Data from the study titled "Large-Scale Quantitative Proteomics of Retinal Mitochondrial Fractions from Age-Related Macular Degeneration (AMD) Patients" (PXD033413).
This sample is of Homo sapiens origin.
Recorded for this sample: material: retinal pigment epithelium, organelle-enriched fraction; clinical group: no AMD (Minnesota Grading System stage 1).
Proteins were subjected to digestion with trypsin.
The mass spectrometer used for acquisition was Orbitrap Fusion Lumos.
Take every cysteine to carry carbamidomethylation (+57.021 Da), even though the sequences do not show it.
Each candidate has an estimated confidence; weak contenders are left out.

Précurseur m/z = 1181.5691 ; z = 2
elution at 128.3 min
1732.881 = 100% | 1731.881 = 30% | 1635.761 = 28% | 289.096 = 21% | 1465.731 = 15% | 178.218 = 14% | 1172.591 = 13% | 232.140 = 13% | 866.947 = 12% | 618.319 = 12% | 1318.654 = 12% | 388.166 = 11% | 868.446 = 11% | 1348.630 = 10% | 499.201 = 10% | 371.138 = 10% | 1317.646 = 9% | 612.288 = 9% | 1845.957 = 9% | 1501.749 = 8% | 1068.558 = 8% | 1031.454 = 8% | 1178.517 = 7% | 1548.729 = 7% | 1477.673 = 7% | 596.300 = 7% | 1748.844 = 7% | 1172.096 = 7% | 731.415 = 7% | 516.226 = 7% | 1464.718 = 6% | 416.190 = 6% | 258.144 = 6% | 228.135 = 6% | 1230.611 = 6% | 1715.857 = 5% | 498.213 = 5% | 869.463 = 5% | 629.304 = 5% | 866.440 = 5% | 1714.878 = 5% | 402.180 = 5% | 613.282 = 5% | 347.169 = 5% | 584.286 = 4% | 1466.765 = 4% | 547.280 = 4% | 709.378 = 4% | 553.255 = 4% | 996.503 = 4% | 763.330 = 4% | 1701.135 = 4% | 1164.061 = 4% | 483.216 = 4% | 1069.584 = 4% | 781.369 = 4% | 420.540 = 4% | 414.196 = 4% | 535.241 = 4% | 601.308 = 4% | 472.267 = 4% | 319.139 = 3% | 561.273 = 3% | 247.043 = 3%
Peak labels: 319.139 = y(2) | 416.190 = y(3) | 553.255 = y(4) | 781.369 = y(6) | 1031.454 = y(8) | 1178.517 = y(9) | 1348.630 = y(11) | 1477.673 = y(12) | 1548.729 = y(13) | 1635.761 = y(14) | 1748.844 = y(15) | 258.144 = b(3) | 535.241 = y(4)-H2O | 596.300 = b(7)-H2O | 709.378 = b(8)-H2O | 996.503 = b(11)-H2O
Call: TVGLGDAISAEGLFYSEVHPHY
Probability: 99%
Modified residues: none | Chemical formula: C108H156N26O34 | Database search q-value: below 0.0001 | Neutral mass: 2361.124 Da
Further peaks fit a co-eluting peptide: QVCQLPGLFSYAQHIASIDGR (2+), giving 228.135 = b(2) | 232.140 = y(2) | 347.169 = y(3) | 388.166 = b(3) | 516.226 = b(4) | 547.280 = y(5) | 618.319 = y(6) | 629.304 = b(5) | 1317.646 = y(12) | 1464.718 = y(13) | 1731.881 = y(16)